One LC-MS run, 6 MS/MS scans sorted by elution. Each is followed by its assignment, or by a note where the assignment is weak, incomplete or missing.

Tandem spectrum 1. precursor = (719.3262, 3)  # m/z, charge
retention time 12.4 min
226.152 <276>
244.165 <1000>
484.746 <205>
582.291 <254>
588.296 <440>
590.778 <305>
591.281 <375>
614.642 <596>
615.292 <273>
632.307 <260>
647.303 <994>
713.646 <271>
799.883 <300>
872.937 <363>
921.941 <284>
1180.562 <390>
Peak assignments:
| m/z | ion |
|---|---|
| 244.165 | y2 |
| 588.296 | y5 |
| 484.746 | y9^2 |
| 1180.562 | y11 |
| 590.778 | y11^2 |
| 921.941 | y17^2 |
| 647.303 | y18^3 |
| 632.307 | y12-H3PO4^2 |
| 872.937 | y17-H3PO4^2 |
| 713.646 | precursor-NH3^3 |
| 591.281 | y11^2 isotope |
Peptide: ESPPAGQKT(+79.97)PDSGHVSQEPK
Confidence: 85%

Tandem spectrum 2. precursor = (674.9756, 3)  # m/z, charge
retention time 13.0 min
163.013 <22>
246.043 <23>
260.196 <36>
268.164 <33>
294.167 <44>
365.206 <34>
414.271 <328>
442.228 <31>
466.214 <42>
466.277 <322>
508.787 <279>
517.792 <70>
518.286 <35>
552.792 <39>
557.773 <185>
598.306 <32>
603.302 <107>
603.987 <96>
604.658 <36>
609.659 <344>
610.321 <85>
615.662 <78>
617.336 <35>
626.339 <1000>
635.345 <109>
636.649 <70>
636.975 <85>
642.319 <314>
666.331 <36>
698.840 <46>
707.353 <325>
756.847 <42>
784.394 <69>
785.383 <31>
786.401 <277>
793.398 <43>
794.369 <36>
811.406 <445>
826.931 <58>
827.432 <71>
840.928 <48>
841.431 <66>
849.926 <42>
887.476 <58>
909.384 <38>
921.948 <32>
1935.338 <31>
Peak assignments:
| m/z | ion |
|---|---|
| 260.196 | y2 |
| 414.271 | y4 |
| 557.773 | y9^2 |
| 909.384 | b7 |
| 508.787 | y9-H3PO4^2 |
| 811.406 | b7-H3PO4 |
| 552.792 | b9-H3PO4^2 |
| 642.319 | precursor-H3PO4^3 |
| 268.164 | PGI internal |
| 294.167 | HR internal |
Peptide: NVS(+79.97)ERKDHRPET(+79.97)PGIK
Confidence: 90%

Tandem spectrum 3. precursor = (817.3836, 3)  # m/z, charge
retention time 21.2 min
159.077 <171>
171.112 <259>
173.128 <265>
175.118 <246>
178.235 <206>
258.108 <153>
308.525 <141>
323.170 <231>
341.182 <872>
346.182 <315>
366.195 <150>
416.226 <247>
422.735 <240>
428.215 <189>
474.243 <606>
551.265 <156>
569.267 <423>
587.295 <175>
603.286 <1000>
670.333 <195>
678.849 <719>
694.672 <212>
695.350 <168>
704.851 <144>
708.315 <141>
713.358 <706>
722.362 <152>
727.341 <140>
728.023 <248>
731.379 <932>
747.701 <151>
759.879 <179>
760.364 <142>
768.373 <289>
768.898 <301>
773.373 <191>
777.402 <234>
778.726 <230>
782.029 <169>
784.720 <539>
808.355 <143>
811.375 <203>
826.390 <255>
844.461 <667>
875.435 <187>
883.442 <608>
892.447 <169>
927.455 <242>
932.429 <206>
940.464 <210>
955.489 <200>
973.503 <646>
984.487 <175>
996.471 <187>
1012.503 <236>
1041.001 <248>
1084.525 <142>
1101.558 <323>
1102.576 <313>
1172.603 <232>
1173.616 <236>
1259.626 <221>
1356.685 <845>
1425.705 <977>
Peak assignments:
| m/z | ion |
|---|---|
| 175.118 | y1 |
| 346.182 | y3 |
| 474.243 | y4 |
| 603.286 | y5 |
| 731.379 | y6 |
| 366.195 | y6^2 |
| 844.461 | y7 |
| 422.735 | y7^2 |
| 973.503 | y8 |
| 1101.558 | y9 |
| 1172.603 | y10 |
| 1259.626 | y11 |
| 1356.685 | y12 |
| 678.849 | y12^2 |
| 826.390 | y14^2 |
| 932.429 | y16^2 |
| 171.112 | b2 |
| 927.455 | b11 |
| 713.358 | y6-H2O |
| 955.489 | y8-H2O |
| 1084.525 | y9-NH3 |
| 670.333 | y12-NH3^2 |
| 1425.705 | y13-H3PO4 |
| 777.402 | y14-H3PO4^2 |
| 883.442 | y16-H3PO4^2 |
| 1012.503 | y20-H3PO4^2 |
| 1041.001 | y21-H3PO4^2 |
| 569.267 | b8-H2O |
| 996.471 | b12-H3PO4 |
| 875.435 | b19-H3PO4^2 |
| 784.720 | precursor-H3PO4^3 |
| 811.375 | precursor-H2O^3 |
| 159.077 | GT internal |
| 258.108 | QE internal |
| 341.182 | PDK internal |
| 428.215 | SPDK internal |
| 1173.616 | y10 isotope |
Peptide: LGTGGGGSPDKS(+79.97)PSAQELKEQGNR
Confidence: 99%

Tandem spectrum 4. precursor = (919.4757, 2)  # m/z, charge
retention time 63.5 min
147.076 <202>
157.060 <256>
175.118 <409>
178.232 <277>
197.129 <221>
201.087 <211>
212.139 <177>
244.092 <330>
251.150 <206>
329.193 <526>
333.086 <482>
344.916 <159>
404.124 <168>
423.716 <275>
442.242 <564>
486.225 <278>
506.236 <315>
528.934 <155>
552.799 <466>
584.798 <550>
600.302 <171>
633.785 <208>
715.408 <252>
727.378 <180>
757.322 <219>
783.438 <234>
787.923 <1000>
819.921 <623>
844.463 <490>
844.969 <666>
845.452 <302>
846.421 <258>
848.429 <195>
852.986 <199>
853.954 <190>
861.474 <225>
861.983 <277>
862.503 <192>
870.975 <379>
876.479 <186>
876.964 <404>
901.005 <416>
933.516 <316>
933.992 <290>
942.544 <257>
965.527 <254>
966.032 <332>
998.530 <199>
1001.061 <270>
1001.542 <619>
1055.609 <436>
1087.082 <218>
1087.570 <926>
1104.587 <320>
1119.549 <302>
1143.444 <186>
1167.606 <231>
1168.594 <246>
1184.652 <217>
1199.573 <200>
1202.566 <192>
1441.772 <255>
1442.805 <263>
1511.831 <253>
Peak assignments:
| m/z | ion |
|---|---|
| 175.118 | y1 |
| 329.193 | y3 |
| 715.408 | y7 |
| 942.544 | y9 |
| 1055.609 | y10 |
| 1184.652 | y11 |
| 846.421 | y16-H2O^2 |
| 212.139 | b2-H2O |
| 783.438 | b16-H3PO4^2 |
Peptide: KTSS(+79.97)GLELQVVTSVPGR
Confidence: 30%
Could also be: KT(+79.97)SSGLELQVVTSVPGR (30%); KTS(+79.97)SGLELQVVTSVPGR (30%)
Localization is not certain.

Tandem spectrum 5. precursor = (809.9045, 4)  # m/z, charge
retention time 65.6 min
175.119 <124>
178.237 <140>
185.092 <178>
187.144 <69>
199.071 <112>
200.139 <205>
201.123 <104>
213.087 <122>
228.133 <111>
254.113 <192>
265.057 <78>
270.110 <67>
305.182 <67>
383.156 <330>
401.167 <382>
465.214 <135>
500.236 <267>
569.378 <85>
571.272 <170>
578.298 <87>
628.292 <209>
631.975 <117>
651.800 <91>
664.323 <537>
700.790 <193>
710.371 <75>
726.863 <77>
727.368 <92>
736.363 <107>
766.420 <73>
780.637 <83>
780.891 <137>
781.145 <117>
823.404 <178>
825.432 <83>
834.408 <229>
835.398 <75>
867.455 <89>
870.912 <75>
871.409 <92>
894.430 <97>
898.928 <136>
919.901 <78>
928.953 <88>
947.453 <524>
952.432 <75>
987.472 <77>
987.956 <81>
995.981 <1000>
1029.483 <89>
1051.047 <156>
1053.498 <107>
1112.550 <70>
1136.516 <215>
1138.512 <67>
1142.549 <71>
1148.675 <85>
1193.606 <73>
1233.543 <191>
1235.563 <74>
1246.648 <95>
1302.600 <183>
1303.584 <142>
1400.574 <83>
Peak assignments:
| m/z | ion |
|---|---|
| 175.119 | y1 |
| 1142.549 | y10 |
| 726.863 | y13^2 |
| 834.408 | y15^2 |
| 898.928 | y16^2 |
| 947.453 | y17^2 |
| 631.975 | y17^3 |
| 995.981 | y18^2 |
| 664.323 | y18^3 |
| 1053.498 | y19^2 |
| 1246.648 | b11 |
| 987.472 | y18-NH3^2 |
| 1148.675 | b11-H3PO4 |
| 727.368 | y13^2 isotope |
Peptide: KKLS(+79.97)PPSISIDPPESQGPRPPC(+57.02)SPGVC(+57.02)LR
Confidence: 70%
Could also be: KKLSPPS(+79.97)ISIDPPESQGPRPPC(+57.02)SPGVC(+57.02)LR (10%); KKLSPPSIS(+79.97)IDPPESQGPRPPC(+57.02)SPGVC(+57.02)LR (5%)
Localization is not certain.

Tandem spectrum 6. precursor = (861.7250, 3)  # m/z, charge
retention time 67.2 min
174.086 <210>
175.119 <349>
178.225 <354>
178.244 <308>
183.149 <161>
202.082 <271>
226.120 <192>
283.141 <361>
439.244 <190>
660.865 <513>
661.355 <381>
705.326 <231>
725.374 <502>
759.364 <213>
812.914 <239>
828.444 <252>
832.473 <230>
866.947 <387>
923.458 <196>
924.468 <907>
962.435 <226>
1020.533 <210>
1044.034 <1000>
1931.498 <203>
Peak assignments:
| m/z | ion |
|---|---|
| 175.119 | y1 |
| 439.244 | y7^2 |
| 660.865 | y12^2 |
| 725.374 | y13^2 |
| 202.082 | b2 |
| 866.947 | y16-H3PO4^2 |
| 924.468 | y17-H3PO4^2 |
| 283.141 | b3-H2O |
| 174.086 | a2 |
Peptide: NSVGS(+79.97)LDS(+79.97)TIEGSVISSPRPHQR
Confidence: 50%
Could also be: NSVGS(+79.97)LDST(+79.97)IEGSVISSPRPHQR (20%); NS(+79.97)VGSLDS(+79.97)TIEGSVISSPRPHQR (10%)
Localization is not certain.

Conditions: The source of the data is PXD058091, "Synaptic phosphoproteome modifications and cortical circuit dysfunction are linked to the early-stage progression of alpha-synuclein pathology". Organism(s): Mus musculus. The sample: strain: C57; material: sensorimotor cortex homogenate; treatment: alpha-synuclein preformed fibrils; time: 3 months post-injection; extract: phosphopeptide enrichment (PolyMAC). Proteolysis was carried out with trypsin. For these measurements the instrument was Orbitrap Fusion Lumos and fragmentation was done by HCD.